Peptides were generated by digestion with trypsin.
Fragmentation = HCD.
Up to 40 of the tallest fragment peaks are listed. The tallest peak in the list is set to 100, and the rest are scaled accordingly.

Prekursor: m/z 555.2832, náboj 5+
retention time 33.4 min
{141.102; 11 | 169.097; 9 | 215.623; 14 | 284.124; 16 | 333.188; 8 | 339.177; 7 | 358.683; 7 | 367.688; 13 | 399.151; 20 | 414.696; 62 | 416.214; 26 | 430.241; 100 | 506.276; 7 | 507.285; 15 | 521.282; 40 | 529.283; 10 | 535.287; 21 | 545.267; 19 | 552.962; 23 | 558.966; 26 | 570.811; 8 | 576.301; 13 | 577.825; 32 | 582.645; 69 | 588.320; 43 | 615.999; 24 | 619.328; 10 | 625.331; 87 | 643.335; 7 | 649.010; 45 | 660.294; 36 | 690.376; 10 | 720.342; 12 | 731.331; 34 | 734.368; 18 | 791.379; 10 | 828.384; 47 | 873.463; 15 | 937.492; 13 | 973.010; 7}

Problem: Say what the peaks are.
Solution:
y4: 430.241
b19 3+: 625.331
b18 3+: 582.645
y8 2+: 414.696
y8: 828.384
b20 3+: 649.010
b11 2+: 521.282
y6: 660.294
y7: 731.331
b12 2+: 577.825
b17 3+: 558.966
b9 2+: 416.214
b16 3+: 535.287
internal PADD: 399.151
y5: 545.267
b8: 734.368
internal PAD: 284.124
b18 2+: 873.463
y4 2+: 215.623
b8 2+: 367.688
b6: 576.301
b19 2+: 937.492
internal PA-CO: 141.102
b14 2+: 690.376
internal PA: 169.097
y3: 333.188
b8-H2O 2+: 358.683
b15 3+: 506.276
b7 2+: 339.177
b20 2+: 973.010

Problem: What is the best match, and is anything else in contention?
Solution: RPAGGHTGPPLLPQHSAAQAPADDPASR
How sure: 0.99
Close rivals: nothing close

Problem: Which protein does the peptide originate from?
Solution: BY PROTMAP: gi|342319048|gb|EGU11000.1| putative DNA-binding protein cre-1 [Rhodotorula glutinis ATCC 204091] (FGENESH: predicted gene_14.38, A0A0K3CPK2, Rhodotorula toruloides), residues 407 to 434.

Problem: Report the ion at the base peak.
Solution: The ion at m/z 430.241 is y4, corresponding to the last 4 residues (PASR), charge 1+.